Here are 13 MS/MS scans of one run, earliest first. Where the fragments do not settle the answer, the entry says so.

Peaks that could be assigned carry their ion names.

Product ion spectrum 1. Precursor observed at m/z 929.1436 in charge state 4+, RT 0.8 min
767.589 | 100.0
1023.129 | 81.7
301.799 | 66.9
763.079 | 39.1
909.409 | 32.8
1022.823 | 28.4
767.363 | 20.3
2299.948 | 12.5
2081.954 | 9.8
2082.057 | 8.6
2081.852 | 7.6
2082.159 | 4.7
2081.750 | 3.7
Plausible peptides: no reliable match

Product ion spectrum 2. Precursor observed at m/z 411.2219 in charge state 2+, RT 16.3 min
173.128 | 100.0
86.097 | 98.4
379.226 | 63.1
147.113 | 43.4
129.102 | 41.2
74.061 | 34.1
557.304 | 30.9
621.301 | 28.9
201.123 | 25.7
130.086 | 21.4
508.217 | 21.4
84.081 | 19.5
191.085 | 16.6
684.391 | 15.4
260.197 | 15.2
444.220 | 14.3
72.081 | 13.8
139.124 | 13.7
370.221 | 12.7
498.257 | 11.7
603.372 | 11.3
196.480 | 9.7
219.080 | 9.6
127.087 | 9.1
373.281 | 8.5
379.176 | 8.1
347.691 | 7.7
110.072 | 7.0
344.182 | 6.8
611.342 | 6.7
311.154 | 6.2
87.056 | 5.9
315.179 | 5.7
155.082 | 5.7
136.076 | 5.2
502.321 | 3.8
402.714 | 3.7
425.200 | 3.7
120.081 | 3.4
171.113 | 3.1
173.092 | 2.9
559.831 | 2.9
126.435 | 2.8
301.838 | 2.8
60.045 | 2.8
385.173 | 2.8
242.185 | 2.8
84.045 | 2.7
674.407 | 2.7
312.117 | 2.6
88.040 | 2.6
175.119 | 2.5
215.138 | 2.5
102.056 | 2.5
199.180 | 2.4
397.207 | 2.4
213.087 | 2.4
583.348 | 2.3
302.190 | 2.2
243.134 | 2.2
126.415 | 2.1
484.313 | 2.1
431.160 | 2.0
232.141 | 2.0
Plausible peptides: no confident match

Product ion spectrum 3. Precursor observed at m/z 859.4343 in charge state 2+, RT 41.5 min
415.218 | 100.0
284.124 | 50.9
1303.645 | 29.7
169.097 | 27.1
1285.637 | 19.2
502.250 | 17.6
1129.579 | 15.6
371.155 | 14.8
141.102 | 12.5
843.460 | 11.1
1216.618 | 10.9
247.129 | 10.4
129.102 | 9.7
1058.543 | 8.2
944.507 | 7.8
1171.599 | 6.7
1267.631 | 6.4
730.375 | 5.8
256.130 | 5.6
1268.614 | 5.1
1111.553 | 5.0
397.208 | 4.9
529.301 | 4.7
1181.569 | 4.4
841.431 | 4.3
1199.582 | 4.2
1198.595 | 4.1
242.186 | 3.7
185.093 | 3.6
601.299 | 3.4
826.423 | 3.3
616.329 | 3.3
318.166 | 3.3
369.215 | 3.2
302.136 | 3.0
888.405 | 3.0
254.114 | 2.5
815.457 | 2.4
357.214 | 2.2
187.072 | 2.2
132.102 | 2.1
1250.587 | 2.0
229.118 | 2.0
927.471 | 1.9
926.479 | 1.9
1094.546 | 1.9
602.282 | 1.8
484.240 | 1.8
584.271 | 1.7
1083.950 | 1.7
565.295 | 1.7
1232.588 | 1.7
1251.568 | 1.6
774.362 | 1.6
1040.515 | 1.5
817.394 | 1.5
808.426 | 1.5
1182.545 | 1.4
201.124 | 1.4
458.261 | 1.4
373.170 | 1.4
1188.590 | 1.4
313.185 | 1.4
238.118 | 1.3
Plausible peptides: no reliable match

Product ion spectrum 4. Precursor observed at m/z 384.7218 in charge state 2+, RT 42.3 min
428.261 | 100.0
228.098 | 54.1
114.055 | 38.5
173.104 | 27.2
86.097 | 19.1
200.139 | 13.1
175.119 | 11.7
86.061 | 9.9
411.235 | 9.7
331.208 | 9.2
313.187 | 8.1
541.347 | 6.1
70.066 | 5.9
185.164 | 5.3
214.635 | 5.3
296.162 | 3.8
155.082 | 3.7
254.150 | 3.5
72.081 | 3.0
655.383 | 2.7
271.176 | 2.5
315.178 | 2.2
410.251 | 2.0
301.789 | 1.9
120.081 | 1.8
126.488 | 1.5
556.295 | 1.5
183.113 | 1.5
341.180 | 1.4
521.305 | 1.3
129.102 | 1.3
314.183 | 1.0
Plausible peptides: no confident match

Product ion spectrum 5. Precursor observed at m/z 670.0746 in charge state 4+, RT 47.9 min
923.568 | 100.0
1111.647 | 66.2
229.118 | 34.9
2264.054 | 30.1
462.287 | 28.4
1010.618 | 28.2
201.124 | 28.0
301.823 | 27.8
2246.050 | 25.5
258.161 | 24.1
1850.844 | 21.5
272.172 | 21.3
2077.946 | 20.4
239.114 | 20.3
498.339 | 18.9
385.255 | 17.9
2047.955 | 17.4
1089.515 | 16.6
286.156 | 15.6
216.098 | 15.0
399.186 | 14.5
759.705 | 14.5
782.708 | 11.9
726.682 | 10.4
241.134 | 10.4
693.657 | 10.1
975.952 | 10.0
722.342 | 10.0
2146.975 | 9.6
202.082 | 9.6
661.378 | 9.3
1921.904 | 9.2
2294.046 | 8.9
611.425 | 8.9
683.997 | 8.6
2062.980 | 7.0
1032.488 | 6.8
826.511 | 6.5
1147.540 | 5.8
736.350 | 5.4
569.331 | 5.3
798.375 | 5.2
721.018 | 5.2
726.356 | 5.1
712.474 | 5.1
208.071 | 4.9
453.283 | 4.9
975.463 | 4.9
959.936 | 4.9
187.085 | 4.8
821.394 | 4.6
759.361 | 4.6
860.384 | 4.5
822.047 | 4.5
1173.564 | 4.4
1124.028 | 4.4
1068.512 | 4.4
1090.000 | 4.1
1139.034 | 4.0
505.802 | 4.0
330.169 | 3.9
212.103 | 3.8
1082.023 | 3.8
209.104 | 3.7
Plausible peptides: none found

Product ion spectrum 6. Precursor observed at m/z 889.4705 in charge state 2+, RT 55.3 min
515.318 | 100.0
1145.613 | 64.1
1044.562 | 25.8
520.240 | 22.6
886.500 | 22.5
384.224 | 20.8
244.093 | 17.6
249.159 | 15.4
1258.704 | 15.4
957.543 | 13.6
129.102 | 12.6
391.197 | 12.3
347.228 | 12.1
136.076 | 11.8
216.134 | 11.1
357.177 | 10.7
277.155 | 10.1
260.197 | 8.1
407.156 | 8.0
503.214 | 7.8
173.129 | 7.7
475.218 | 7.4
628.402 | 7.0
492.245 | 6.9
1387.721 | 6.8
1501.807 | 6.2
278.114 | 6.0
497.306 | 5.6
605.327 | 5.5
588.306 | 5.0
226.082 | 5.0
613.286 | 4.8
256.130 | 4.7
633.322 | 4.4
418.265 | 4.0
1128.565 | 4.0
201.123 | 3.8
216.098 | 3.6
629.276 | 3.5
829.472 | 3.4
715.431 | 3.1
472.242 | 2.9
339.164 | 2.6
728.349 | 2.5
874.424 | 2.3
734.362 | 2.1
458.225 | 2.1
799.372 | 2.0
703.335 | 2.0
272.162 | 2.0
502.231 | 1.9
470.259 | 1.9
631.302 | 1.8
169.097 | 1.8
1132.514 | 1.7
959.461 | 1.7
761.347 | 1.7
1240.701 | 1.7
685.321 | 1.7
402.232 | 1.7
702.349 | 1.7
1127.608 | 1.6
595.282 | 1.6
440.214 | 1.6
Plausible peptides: none found

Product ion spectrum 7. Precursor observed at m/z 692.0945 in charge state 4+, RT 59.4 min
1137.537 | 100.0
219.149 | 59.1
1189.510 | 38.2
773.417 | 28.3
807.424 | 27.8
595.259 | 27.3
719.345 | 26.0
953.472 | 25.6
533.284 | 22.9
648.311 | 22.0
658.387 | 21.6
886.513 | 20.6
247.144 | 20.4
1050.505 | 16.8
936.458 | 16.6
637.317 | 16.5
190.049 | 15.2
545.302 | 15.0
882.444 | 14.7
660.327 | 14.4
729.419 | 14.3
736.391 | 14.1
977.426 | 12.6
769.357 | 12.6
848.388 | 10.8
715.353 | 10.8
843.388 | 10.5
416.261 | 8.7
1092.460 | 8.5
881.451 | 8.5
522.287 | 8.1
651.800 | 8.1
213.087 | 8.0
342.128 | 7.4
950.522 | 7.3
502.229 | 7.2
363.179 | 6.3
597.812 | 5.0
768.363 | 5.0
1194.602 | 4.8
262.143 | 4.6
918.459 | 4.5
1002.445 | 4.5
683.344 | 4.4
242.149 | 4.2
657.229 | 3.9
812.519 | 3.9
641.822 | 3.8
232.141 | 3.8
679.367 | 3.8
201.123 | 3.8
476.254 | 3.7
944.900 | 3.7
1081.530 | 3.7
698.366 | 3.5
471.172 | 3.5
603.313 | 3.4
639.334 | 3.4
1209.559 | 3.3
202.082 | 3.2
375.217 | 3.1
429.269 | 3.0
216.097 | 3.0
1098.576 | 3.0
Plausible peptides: no reliable match

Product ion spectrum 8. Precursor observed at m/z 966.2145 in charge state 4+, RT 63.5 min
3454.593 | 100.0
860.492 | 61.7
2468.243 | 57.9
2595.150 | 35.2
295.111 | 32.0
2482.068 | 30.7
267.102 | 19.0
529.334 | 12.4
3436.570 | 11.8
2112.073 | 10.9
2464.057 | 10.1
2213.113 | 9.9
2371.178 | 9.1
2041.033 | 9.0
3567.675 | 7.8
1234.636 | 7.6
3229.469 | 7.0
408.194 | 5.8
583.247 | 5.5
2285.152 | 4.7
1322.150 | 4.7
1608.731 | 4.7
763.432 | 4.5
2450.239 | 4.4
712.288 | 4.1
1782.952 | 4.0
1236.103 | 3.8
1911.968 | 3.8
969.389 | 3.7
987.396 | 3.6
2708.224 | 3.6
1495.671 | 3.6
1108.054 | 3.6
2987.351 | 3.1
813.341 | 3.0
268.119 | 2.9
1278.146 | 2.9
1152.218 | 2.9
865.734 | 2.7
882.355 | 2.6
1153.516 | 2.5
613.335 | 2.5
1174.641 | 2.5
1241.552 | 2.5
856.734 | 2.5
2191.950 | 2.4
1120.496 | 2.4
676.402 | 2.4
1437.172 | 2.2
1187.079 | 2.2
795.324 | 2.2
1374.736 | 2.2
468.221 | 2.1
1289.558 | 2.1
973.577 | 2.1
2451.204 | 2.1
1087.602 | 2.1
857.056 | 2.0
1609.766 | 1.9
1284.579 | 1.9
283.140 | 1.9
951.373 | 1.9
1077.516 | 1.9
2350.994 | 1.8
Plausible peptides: no confident match

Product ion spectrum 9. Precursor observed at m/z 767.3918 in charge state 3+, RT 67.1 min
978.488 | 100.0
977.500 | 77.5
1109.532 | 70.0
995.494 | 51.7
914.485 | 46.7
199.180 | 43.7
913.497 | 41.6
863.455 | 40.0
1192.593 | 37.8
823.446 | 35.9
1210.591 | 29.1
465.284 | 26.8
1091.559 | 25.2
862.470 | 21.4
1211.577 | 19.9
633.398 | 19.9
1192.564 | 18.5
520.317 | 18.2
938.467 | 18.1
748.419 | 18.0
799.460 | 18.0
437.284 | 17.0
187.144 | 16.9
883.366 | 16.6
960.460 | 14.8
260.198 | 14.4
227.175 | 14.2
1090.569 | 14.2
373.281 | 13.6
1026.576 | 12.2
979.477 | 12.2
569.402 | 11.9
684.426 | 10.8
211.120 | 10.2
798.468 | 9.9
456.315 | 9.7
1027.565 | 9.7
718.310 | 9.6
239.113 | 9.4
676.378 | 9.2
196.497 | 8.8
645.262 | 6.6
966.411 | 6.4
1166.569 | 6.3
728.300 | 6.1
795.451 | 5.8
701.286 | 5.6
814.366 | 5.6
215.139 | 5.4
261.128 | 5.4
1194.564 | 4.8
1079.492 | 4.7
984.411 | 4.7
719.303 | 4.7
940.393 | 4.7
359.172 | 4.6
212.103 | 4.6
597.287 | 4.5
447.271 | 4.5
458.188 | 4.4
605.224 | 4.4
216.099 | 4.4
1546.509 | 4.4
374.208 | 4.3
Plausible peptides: no peptide assigned
Some peaks fit a peptide that may have been co-isolated: IITHPNFNGNTLDNDIM(ox)LIK, 3+, precursor 767.06. Ions: b2 227.175, y2 260.198, y3 373.281, b4 465.284, y4 520.317, y5 633.398, b6 676.378, b7 823.446, y7 862.470, y8 977.500

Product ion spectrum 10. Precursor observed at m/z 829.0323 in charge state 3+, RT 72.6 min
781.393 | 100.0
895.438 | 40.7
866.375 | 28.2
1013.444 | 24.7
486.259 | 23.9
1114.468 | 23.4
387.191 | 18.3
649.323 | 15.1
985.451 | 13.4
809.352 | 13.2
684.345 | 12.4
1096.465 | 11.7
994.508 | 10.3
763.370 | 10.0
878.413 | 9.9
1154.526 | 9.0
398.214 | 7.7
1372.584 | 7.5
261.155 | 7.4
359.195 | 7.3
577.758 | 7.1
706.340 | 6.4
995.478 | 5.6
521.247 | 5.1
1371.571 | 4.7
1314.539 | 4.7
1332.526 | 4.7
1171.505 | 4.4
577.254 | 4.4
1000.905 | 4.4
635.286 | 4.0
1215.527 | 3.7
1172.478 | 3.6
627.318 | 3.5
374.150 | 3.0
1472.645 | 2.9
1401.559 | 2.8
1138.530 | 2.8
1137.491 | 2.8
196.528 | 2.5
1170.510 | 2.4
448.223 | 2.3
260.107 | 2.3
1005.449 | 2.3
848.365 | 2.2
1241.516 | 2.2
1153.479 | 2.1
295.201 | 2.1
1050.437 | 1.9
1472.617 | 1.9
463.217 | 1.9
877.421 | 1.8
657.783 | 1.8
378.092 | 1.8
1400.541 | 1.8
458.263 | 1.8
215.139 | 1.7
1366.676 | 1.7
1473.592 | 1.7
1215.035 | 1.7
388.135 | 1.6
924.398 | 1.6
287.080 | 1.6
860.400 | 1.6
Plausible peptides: none found

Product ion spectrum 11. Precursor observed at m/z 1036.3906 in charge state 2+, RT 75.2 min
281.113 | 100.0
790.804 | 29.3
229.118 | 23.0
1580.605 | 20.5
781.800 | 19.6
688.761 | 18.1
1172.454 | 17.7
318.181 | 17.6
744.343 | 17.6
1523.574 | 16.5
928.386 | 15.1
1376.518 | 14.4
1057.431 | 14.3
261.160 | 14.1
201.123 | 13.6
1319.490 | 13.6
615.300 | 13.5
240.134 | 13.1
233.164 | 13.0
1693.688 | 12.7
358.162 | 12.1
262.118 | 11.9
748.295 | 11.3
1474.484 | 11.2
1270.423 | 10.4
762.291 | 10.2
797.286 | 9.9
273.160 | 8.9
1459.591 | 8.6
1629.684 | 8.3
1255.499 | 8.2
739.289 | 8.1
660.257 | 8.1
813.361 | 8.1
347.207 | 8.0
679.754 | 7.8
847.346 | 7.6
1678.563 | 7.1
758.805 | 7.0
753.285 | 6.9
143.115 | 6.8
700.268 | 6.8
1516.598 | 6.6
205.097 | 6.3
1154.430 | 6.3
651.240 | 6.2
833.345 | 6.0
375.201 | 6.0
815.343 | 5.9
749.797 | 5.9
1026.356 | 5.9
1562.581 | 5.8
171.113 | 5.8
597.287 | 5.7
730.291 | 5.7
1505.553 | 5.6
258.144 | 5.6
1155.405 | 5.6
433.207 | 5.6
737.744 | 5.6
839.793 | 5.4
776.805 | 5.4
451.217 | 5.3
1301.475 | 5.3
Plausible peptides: none found

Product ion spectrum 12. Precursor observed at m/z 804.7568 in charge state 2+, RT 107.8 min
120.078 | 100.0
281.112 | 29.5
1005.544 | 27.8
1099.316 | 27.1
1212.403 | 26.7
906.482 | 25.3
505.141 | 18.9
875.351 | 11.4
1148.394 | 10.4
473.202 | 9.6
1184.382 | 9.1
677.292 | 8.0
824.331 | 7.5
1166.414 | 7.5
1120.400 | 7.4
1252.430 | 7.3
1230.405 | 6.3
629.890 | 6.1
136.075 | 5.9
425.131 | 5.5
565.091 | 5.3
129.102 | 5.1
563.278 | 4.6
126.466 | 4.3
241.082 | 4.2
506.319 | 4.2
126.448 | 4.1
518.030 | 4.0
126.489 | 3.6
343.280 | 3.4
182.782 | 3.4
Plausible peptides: unknown

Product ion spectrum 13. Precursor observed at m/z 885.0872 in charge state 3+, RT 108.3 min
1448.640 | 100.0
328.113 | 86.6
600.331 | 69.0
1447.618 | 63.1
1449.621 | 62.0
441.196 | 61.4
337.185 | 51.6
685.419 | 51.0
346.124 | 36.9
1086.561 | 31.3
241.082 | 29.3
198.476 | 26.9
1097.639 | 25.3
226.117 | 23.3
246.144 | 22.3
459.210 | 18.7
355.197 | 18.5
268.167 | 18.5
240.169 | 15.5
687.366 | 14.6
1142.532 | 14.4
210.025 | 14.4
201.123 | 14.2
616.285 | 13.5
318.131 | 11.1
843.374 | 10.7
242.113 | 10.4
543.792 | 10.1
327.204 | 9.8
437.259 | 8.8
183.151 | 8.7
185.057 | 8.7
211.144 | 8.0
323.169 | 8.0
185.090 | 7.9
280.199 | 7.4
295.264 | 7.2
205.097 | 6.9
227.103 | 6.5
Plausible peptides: no confident match

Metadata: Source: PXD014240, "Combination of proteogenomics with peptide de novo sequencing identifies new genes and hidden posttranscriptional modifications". organism=Sordaria macrospora. The sample: strain: R19027 (wild type); genotype: wild type; genome: PRJNA391581; material: mycelium; time: 7 days; medium: BMM liquid medium; method: trypsin digestion, pH 8. Proteolysis was carried out with trypsin.